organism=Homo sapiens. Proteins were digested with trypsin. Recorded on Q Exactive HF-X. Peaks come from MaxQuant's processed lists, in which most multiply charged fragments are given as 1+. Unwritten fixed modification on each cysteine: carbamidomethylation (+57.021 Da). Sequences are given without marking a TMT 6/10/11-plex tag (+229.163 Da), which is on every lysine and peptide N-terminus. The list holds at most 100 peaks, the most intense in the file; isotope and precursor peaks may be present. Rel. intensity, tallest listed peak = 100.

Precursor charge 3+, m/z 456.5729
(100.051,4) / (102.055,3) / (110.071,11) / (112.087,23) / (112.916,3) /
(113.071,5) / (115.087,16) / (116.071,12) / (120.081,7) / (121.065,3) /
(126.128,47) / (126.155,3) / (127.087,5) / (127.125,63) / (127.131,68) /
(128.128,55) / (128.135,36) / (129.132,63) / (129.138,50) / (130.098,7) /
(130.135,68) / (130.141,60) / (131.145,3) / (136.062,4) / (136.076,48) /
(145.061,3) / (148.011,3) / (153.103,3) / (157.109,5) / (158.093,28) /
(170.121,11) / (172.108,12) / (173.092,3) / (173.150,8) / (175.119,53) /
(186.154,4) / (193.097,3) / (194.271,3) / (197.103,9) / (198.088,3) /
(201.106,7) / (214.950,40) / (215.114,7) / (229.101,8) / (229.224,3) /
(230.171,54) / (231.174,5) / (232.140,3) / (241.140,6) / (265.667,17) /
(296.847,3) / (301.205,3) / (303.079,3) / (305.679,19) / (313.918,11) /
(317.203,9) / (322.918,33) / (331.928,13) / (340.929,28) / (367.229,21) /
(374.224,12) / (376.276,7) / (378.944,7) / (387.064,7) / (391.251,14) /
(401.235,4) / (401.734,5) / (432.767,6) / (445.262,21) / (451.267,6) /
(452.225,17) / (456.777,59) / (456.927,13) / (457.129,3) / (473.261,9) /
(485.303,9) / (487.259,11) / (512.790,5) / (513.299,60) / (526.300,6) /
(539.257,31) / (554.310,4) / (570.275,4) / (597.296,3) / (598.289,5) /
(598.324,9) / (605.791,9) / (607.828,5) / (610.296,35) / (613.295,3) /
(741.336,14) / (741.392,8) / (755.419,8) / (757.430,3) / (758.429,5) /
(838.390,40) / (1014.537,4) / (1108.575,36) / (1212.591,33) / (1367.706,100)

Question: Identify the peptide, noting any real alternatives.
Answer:
1. SGRPMASGYGR	confident

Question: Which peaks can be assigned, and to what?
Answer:
immonium R-NH3	112.087
reporter ion	126.128
reporter ion	127.125
reporter ion	127.131
reporter ion	128.128
reporter ion	128.135
reporter ion	129.132
reporter ion	129.138
reporter ion	130.135
reporter ion	130.141
reporter ion	131.145
immonium Y	136.076
y1-H2O	157.109
y1-NH3	158.093
y1	175.119
y2-NH3	215.114
whole tag	230.171
whole tag iso1	231.174
y2	232.140
b3^2+	265.667
b4-NH3^2+	305.679
b1	317.203
b2	374.224
y4	452.225
b8^2+	487.259
b3-NH3	513.299
y5	539.257
b10^2+	597.296
y6	610.296
y7	741.336
b5-NH3	741.392
y8	838.390
prec	1367.706